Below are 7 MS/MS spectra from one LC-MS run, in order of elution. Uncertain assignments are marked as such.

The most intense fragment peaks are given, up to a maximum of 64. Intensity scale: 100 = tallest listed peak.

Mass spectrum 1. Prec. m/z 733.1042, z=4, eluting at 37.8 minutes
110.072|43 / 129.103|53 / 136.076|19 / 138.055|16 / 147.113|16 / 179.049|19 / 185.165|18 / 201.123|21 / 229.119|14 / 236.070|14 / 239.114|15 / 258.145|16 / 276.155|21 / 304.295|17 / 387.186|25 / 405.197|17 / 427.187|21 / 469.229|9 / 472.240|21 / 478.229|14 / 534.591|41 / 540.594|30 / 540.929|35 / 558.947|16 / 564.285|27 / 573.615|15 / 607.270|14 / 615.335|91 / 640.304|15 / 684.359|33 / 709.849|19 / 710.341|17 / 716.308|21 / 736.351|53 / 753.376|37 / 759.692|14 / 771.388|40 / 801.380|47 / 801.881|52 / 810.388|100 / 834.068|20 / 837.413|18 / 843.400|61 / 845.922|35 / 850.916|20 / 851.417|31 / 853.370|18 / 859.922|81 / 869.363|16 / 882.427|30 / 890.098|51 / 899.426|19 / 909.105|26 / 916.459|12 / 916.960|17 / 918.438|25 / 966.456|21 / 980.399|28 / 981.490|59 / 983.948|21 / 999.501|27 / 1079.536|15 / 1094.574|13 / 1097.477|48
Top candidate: DDKIEDHIITHTSNVIVESS[Phospho]PLEEK via the M+1 peak
Reliability: highly likely, 90%
Could also be: DDKIEDHIITHTSNVIVES[Phospho]SPLEEK via the M+1 peak - less likely, 5%
The doubt is over which residue is modified.
Peaks accounted for (best match):
110.072|43 imm H / 129.103|53 y1-H2O / 136.076|19 none / 138.055|16 none / 147.113|16 y1 / 179.049|19 none / 185.165|18 none / 201.123|21 internal VE-CO / 229.119|14 internal VE / 236.070|14 none / 239.114|15 internal TH / 258.145|16 y2-H2O / 276.155|21 y2 / 304.295|17 none / 387.186|25 y3-H2O / 405.197|17 y3 / 427.187|21 b7++ / 469.229|9 internal PLEE / 472.240|21 b4 / 478.229|14 none / 534.591|41 none / 540.594|30 b14+++ / 540.929|35 b14+++ iso1 / 558.947|16 none / 564.285|27 none / 573.615|15 b15+++ / 607.270|14 none / 615.335|91 y5 / 640.304|15 none / 684.359|33 y6-H3PO4 / 709.849|19 b12++ / 710.341|17 none / 716.308|21 b6 / 736.351|53 none / 753.376|37 none / 759.692|14 none / 771.388|40 y7-H3PO4 / 801.380|47 b14-H2O++ / 801.881|52 b14-NH3++ / 810.388|100 b14++ / 834.068|20 none / 837.413|18 none / 843.400|61 none / 845.922|35 none / 850.916|20 b15-H2O++ / 851.417|31 b15-H2O++ iso1 / 853.370|18 b7 / 859.922|81 b15++ / 869.363|16 y7 / 882.427|30 none / 890.098|51 none / 899.426|19 none / 909.105|26 none / 916.459|12 b16++ / 916.960|17 b16++ iso1 / 918.438|25 none / 966.456|21 b8 / 980.399|28 y8-H2O / 981.490|59 none / 983.948|21 none / 999.501|27 y9-H3PO4 / 1079.536|15 b9 / 1094.574|13 none / 1097.477|48 y9

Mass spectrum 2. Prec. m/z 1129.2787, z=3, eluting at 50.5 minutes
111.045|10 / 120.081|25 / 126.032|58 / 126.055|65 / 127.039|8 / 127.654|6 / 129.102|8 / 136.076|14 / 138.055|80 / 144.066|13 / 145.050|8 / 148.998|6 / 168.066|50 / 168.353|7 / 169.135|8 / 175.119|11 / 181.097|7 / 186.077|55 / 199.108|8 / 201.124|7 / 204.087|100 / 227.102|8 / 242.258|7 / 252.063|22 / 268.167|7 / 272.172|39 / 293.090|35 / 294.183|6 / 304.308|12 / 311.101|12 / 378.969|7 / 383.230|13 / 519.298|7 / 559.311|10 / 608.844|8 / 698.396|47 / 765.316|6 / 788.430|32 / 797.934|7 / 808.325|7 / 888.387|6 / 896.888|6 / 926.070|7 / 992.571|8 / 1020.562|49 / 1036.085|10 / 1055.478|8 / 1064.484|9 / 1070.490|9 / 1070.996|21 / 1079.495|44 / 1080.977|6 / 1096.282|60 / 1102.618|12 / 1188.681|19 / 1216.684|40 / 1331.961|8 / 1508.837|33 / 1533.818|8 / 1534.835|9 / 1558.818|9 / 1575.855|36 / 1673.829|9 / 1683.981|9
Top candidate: RQQITAPPQPVPTIAIPEVTEEIPARLS[Phospho]PR via the M+1 peak
Reliability: about even, 60%
Peaks accounted for:
111.045|10 none / 120.081|25 none / 126.032|58 none / 126.055|65 none / 127.039|8 none / 127.654|6 none / 129.102|8 none / 136.076|14 none / 138.055|80 none / 144.066|13 none / 145.050|8 none / 148.998|6 none / 168.066|50 none / 168.353|7 none / 169.135|8 none / 175.119|11 y1 / 181.097|7 none / 186.077|55 none / 199.108|8 none / 201.124|7 none / 204.087|100 none / 227.102|8 none / 242.258|7 none / 252.063|22 none / 268.167|7 none / 272.172|39 y2 / 293.090|35 none / 294.183|6 internal PVP / 304.308|12 none / 311.101|12 none / 378.969|7 none / 383.230|13 internal ITAP / 519.298|7 none / 559.311|10 b10++ / 608.844|8 b11++ / 698.396|47 b6 / 765.316|6 none / 788.430|32 y14-H3PO4++ / 797.934|7 none / 808.325|7 none / 888.387|6 none / 896.888|6 none / 926.070|7 none / 992.571|8 a9 / 1020.562|49 b9 / 1036.085|10 y19-H3PO4++ / 1055.478|8 none / 1064.484|9 none / 1070.490|9 none / 1070.996|21 none / 1079.495|44 none / 1080.977|6 none / 1096.282|60 p-H3PO4+++ / 1102.618|12 none / 1188.681|19 a11 / 1216.684|40 b11 / 1331.961|8 none / 1508.837|33 none / 1533.818|8 none / 1534.835|9 none / 1558.818|9 none / 1575.855|36 y14-H3PO4 / 1673.829|9 y14 / 1683.981|9 none

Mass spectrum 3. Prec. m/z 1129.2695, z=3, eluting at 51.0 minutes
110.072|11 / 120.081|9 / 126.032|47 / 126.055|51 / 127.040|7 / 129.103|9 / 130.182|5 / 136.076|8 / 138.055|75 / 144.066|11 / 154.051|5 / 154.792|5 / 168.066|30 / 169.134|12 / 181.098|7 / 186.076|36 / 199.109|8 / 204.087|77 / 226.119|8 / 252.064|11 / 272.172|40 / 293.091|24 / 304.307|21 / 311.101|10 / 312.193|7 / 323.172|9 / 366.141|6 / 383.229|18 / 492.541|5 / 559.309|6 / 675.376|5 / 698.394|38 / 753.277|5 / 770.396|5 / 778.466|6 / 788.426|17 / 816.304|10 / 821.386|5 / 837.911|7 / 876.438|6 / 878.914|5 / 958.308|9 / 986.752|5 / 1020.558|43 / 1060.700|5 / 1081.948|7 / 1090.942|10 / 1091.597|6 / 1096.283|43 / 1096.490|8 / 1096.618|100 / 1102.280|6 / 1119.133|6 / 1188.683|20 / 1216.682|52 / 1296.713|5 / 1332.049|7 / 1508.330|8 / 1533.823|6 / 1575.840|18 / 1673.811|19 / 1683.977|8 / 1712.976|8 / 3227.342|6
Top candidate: RQQITAPPQPVPTIAIPEVTEEIPARLS[Phospho]PR via the M+1 peak
Reliability: highly likely, 90%
Peaks accounted for:
110.072|11 none / 120.081|9 none / 126.032|47 none / 126.055|51 none / 127.040|7 none / 129.103|9 none / 130.182|5 none / 136.076|8 none / 138.055|75 none / 144.066|11 none / 154.051|5 none / 154.792|5 none / 168.066|30 none / 169.134|12 none / 181.098|7 none / 186.076|36 none / 199.109|8 none / 204.087|77 none / 226.119|8 none / 252.064|11 none / 272.172|40 y2 / 293.091|24 none / 304.307|21 none / 311.101|10 none / 312.193|7 internal PTI / 323.172|9 internal PPQ / 366.141|6 none / 383.229|18 internal ITAP / 492.541|5 none / 559.309|6 b10++ / 675.376|5 y12-H3PO4++ / 698.394|38 b6 / 753.277|5 none / 770.396|5 none / 778.466|6 y7-H3PO4 / 788.426|17 y14-H3PO4++ / 816.304|10 none / 821.386|5 none / 837.911|7 none / 876.438|6 y7 / 878.914|5 none / 958.308|9 none / 986.752|5 none / 1020.558|43 b9 / 1060.700|5 none / 1081.948|7 none / 1090.942|10 none / 1091.597|6 none / 1096.283|43 p-H3PO4+++ / 1096.490|8 none / 1096.618|100 p-H3PO4+++ iso1 / 1102.280|6 none / 1119.133|6 none / 1188.683|20 a11 / 1216.682|52 b11 / 1296.713|5 b12-NH3 / 1332.049|7 none / 1508.330|8 b28-H3PO4++ / 1533.823|6 none / 1575.840|18 y14-H3PO4 / 1673.811|19 y14 / 1683.977|8 none / 1712.976|8 none / 3227.342|6 none

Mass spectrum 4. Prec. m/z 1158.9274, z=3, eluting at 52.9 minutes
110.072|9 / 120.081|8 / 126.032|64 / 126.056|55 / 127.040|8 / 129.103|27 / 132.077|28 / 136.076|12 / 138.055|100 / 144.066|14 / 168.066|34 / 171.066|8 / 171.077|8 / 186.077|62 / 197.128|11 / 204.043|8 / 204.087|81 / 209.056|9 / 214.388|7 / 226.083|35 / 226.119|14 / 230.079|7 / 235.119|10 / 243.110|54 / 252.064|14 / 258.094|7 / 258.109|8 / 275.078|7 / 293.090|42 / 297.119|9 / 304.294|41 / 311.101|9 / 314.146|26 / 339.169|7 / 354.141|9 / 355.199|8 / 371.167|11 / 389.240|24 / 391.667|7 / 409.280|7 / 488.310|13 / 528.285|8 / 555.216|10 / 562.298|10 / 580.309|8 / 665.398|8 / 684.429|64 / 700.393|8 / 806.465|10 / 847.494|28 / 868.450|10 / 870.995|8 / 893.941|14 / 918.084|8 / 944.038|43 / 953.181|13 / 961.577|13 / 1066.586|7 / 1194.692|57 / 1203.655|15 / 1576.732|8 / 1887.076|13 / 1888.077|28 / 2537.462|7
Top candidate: NQAGVDALVM[Oxidation]TNDNQPPQGLSIPHLYPVVLEK via the M+1 peak
Reliability: less likely, 30%
Could also be: NQAGVDALVM[Oxidation]TNDN[Deamidated]QPPQGLSIPHLYPVVLEK - less likely, 30%; NQAGVDALVM[Oxidation]TN[Deamidated]DNQPPQGLSIPHLYPVVLEK - less likely, 25%; NQAGVDALVM[Oxidation]TNDNQ[Deamidated]PPQGLSIPHLYPVVLEK - less likely, 5%
The extra dalton could be deamidation or an isotope peak.
Peaks accounted for (best match):
110.072|9 imm H / 120.081|8 none / 126.032|64 none / 126.056|55 none / 127.040|8 none / 129.103|27 y1-H2O / 132.077|28 none / 136.076|12 imm Y / 138.055|100 none / 144.066|14 none / 168.066|34 none / 171.066|8 none / 171.077|8 none / 186.077|62 none / 197.128|11 none / 204.043|8 none / 204.087|81 none / 209.056|9 none / 214.388|7 none / 226.083|35 b2-NH3 / 226.119|14 none / 230.079|7 none / 235.119|10 none / 243.110|54 b2 / 252.064|14 none / 258.094|7 none / 258.109|8 none / 275.078|7 none / 293.090|42 none / 297.119|9 b3-NH3 / 304.294|41 none / 311.101|9 none / 314.146|26 b3 / 339.169|7 none / 354.141|9 b4-NH3 / 355.199|8 none / 371.167|11 b4 / 389.240|24 y3 / 391.667|7 none / 409.280|7 internal PVVL / 488.310|13 y4 / 528.285|8 none / 555.216|10 none / 562.298|10 none / 580.309|8 internal PPQGLS / 665.398|8 none / 684.429|64 y6 / 700.393|8 none / 806.465|10 none / 847.494|28 y7 / 868.450|10 b9 / 870.995|8 none / 893.941|14 none / 918.084|8 none / 944.038|43 y17++ / 953.181|13 none / 961.577|13 none / 1066.586|7 none / 1194.692|57 y10 / 1203.655|15 none / 1576.732|8 none / 1887.076|13 y17 / 1888.077|28 y17 iso1 / 2537.462|7 none

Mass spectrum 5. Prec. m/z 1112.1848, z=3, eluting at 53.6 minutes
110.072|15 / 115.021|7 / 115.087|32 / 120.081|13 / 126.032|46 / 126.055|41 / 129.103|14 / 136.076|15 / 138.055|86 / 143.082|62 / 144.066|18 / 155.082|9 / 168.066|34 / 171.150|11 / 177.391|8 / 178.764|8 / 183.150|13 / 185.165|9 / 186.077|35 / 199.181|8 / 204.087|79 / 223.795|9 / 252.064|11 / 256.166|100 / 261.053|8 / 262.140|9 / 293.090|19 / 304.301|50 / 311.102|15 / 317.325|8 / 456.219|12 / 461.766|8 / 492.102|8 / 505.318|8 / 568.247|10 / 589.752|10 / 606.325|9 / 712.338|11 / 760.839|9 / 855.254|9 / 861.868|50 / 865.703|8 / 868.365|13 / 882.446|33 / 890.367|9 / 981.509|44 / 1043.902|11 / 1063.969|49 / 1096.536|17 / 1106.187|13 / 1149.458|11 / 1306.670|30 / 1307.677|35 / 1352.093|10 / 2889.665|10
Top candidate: VLLNNDGNQQVTTEDGFT[Phospho]PIDVAVQQGHDK via the M+2 peak
Reliability: less likely, 30%
Could also be: VLLNN[Deamidated]DGNQQVT[Phospho]TEDGFTPIDVAVQQGHDK via the M+1 peak - less likely, 5%; VLLNNDGN[Deamidated]QQVT[Phospho]TEDGFTPIDVAVQQGHDK via the M+1 peak - less likely, 5%
Peaks accounted for (best match):
110.072|15 imm H / 115.021|7 none / 115.087|32 none / 120.081|13 imm F / 126.032|46 none / 126.055|41 none / 129.103|14 y1-H2O / 136.076|15 none / 138.055|86 none / 143.082|62 none / 144.066|18 none / 155.082|9 none / 168.066|34 none / 171.150|11 none / 177.391|8 none / 178.764|8 none / 183.150|13 none / 185.165|9 a2 / 186.077|35 none / 199.181|8 none / 204.087|79 none / 223.795|9 none / 252.064|11 none / 256.166|100 none / 261.053|8 none / 262.140|9 y2 / 293.090|19 none / 304.301|50 none / 311.102|15 none / 317.325|8 none / 456.219|12 y4 / 461.766|8 none / 492.102|8 none / 505.318|8 none / 568.247|10 none / 589.752|10 none / 606.325|9 none / 712.338|11 y6 / 760.839|9 none / 855.254|9 none / 861.868|50 none / 865.703|8 none / 868.365|13 none / 882.446|33 y8 / 890.367|9 none / 981.509|44 y9 / 1043.902|11 none / 1063.969|49 none / 1096.536|17 b10 / 1106.187|13 none / 1149.458|11 none / 1306.670|30 y12 / 1307.677|35 y12 iso1 / 1352.093|10 none / 2889.665|10 none

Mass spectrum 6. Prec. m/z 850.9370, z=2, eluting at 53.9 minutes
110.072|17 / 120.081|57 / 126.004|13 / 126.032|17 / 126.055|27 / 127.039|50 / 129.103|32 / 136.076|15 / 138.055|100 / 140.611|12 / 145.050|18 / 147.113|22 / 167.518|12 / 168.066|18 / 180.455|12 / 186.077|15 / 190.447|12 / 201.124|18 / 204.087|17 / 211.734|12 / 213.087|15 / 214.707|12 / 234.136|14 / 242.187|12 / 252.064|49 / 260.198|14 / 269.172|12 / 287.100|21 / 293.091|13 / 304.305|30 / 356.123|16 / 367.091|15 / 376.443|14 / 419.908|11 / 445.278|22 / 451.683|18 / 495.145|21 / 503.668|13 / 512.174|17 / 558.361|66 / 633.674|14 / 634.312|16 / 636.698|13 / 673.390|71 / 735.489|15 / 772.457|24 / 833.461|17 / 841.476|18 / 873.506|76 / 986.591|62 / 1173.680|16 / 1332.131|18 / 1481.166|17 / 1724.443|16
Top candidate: N[Deamidated]GNNQWLTVDLGQIK
Reliability: more likely than not, 70%
Could also be: NGN[Deamidated]NQWLTVDLGQIK - less likely, 20%
Peaks accounted for (best match):
110.072|17 none / 120.081|57 none / 126.004|13 none / 126.032|17 none / 126.055|27 none / 127.039|50 none / 129.103|32 y1-H2O / 136.076|15 none / 138.055|100 none / 140.611|12 none / 145.050|18 none / 147.113|22 y1 / 167.518|12 none / 168.066|18 none / 180.455|12 none / 186.077|15 none / 190.447|12 none / 201.124|18 none / 204.087|17 none / 211.734|12 none / 213.087|15 none / 214.707|12 none / 234.136|14 none / 242.187|12 y2-H2O / 252.064|49 none / 260.198|14 y2 / 269.172|12 none / 287.100|21 b3 / 293.091|13 none / 304.305|30 none / 356.123|16 none / 367.091|15 none / 376.443|14 none / 419.908|11 none / 445.278|22 y4 / 451.683|18 none / 495.145|21 none / 503.668|13 none / 512.174|17 b5-NH3 / 558.361|66 y5 / 633.674|14 none / 634.312|16 none / 636.698|13 none / 673.390|71 y6 / 735.489|15 none / 772.457|24 y7 / 833.461|17 none / 841.476|18 none / 873.506|76 y8 / 986.591|62 y9 / 1173.680|16 none / 1332.131|18 none / 1481.166|17 none / 1724.443|16 none

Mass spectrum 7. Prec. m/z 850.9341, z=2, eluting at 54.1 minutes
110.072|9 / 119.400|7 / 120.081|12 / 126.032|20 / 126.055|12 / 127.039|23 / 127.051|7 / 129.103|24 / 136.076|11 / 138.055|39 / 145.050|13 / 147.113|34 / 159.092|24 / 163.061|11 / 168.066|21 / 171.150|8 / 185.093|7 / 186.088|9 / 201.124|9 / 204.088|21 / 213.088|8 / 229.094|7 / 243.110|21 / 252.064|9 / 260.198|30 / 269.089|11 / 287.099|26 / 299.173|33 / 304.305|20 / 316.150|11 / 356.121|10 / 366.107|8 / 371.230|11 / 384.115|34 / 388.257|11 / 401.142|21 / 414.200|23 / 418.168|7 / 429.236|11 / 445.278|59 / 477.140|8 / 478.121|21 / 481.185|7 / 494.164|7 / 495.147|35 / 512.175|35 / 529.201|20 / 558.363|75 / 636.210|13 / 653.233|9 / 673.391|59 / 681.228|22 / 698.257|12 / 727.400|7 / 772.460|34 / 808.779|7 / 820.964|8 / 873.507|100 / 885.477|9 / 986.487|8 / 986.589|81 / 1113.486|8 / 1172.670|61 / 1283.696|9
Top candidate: N[Deamidated]GNNQWLTVDLGQIK
Reliability: more likely than not, 80%
Could also be: NGN[Deamidated]NQWLTVDLGQIK - less likely, 15%
The doubt is over which residue is modified.
Peaks accounted for (best match):
110.072|9 none / 119.400|7 none / 120.081|12 none / 126.032|20 none / 126.055|12 none / 127.039|23 none / 127.051|7 none / 129.103|24 y1-H2O / 136.076|11 none / 138.055|39 none / 145.050|13 none / 147.113|34 y1 / 159.092|24 imm W / 163.061|11 none / 168.066|21 none / 171.150|8 none / 185.093|7 none / 186.088|9 internal GQ / 201.124|9 internal TV / 204.088|21 none / 213.088|8 none / 229.094|7 internal NN / 243.110|21 internal NQ / 252.064|9 none / 260.198|30 y2 / 269.089|11 b3-H2O / 287.099|26 b3 / 299.173|33 internal LGQ / 304.305|20 none / 316.150|11 internal TVD / 356.121|10 none / 366.107|8 none / 371.230|11 y3-NH3 / 384.115|34 b4-NH3 / 388.257|11 y3 / 401.142|21 b4 / 414.200|23 internal DLGQ / 418.168|7 none / 429.236|11 internal LTVD / 445.278|59 y4 / 477.140|8 none / 478.121|21 none / 481.185|7 none / 494.164|7 none / 495.147|35 none / 512.175|35 b5-NH3 / 529.201|20 b5 / 558.363|75 y5 / 636.210|13 none / 653.233|9 none / 673.391|59 y6 / 681.228|22 none / 698.257|12 b6-NH3 / 727.400|7 none / 772.460|34 y7 / 808.779|7 none / 820.964|8 none / 873.507|100 y8 / 885.477|9 none / 986.487|8 none / 986.589|81 y9 / 1113.486|8 none / 1172.670|61 y10 / 1283.696|9 y11-NH3

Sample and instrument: Sample origin: Exaiptasia diaphana. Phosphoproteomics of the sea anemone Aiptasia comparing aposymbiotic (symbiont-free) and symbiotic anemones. The sample was digested using trypsin. How were the ions fragmented? By HCD.